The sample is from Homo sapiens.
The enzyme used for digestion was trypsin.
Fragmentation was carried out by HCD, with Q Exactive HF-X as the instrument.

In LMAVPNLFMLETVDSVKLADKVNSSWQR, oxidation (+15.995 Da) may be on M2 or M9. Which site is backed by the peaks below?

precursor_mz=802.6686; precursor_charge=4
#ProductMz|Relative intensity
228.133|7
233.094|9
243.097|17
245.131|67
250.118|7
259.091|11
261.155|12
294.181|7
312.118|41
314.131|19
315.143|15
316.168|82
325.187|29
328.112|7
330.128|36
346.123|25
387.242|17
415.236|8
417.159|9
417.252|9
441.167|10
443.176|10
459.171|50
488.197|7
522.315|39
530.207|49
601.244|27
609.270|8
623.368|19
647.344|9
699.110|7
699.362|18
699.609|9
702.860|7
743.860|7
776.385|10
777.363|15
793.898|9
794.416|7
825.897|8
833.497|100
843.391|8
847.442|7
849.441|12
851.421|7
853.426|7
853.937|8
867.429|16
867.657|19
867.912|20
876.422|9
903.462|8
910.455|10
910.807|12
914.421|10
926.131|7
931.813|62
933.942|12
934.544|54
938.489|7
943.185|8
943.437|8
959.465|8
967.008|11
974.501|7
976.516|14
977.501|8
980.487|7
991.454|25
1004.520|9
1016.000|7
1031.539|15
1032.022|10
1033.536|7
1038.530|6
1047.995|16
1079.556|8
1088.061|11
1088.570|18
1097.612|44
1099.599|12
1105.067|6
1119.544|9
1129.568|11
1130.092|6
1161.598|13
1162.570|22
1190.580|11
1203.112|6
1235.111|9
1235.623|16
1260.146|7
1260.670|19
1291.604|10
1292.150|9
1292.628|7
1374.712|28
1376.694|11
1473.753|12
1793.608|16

Position of the modification: M9. Written out: LMAVPNLFM(ox)LETVDSVKLADKVNSSWQR. There is a fit between b3 at 316.168, y24+++ at 931.813 and y20++ at 1161.598 and M9, and none between b3 at 316.168, y24+++ at 931.813 and y20++ at 1161.598 and M2.

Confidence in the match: 0.99
Annotation: b3 = 316.168, b2 = 245.131, y24+++ = 931.813, int(PNL) = 325.187, y19++ 13C = 1088.570, a4 = 387.242, y21++ 13C = 1235.623, y18++ = 1031.539, y6 = 777.363, y20++ = 1161.598, y26-NH3++ = 1473.753, y19++ = 1088.061, b12 = 1376.694, y10 = 1190.580, b10-NH3 = 1129.568, y17++ = 967.008, y9 = 1119.544, y7 = 876.422, y21++ = 1235.111, y8 = 1004.520, y19-NH3++ = 1079.556, b4 = 415.236, b9 = 1033.536